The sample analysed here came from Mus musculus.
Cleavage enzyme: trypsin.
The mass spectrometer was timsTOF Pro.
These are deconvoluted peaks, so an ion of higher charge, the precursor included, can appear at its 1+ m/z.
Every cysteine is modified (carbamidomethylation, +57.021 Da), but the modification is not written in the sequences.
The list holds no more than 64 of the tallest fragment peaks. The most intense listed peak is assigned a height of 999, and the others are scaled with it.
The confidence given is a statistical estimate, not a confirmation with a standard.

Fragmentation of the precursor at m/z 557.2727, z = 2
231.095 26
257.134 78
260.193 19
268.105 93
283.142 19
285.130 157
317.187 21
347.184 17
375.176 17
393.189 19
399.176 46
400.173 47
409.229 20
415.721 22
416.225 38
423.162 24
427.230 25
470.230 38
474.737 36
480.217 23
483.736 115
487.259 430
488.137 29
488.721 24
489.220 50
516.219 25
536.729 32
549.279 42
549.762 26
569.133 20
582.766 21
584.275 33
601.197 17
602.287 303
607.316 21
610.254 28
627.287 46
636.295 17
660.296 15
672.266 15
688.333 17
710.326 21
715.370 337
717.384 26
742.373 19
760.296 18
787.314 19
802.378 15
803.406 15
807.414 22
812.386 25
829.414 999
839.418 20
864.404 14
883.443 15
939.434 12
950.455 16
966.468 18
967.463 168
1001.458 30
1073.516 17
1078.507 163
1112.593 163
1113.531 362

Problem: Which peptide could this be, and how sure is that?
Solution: FHNLN[Deamidated]AGPSR (prob. 99%)

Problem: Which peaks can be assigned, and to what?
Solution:
- y8, 829.41
- y5, 487.26
- parent, 1113.53
- y7, 715.37
- y6, 602.29
- b2, 285.13
- y9++, 483.74
- b3, 399.18
- b5, 627.29
- y4, 416.23
- y5-NH3, 470.23
- y9-H2O++, 474.74
- y6-H2O, 584.28
- b5-NH3, 610.25
- y8-NH3, 812.39
- int. HNLN[Deamidated], 480.22
- y9, 966.47
- b9, 939.43

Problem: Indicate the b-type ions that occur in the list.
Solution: b2, b3, b5 and b9.

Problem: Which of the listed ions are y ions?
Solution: y4, y5, y6, y7, y8 and y9.